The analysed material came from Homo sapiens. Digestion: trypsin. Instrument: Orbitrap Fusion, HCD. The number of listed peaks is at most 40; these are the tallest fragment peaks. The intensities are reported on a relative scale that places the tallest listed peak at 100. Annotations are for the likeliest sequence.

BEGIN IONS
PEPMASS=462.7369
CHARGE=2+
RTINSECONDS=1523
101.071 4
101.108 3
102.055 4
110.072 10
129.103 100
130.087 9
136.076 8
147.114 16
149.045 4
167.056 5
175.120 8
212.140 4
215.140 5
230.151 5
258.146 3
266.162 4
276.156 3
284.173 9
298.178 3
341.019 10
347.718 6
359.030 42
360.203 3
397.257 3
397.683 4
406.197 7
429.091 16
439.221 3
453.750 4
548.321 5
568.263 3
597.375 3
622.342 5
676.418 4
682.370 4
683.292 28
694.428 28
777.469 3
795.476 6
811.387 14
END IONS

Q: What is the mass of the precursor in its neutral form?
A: Multiplying (m/z − 1.00728) by 2 gives a neutral mass of 923.459 Da.

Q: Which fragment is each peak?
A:
147.11	y1 +K
276.16	y2 +E
439.22	y3 +Y
683.29	y5 +ED
811.39	y6 +K
406.20	y6^2
129.10	y1-H2O
130.09	y1-NH3
258.15	y2-H2O
397.68	y6-NH3^2
101.11	Imm-K
102.06	Imm-E
136.08	Imm-Y

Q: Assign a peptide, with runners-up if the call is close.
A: LKEDYEK
Probability: 90%
Next best: none found

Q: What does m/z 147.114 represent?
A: For m/z 147.114, the assignment is y1: the last residue (K), charge 1+.

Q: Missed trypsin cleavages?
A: It contains 1, located after K2.

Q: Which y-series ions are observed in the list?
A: y1, y2, y3, y5 and y6.

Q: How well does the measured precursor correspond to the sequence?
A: The mass error is -0.8 ppm, as the calculated m/z is 462.7373.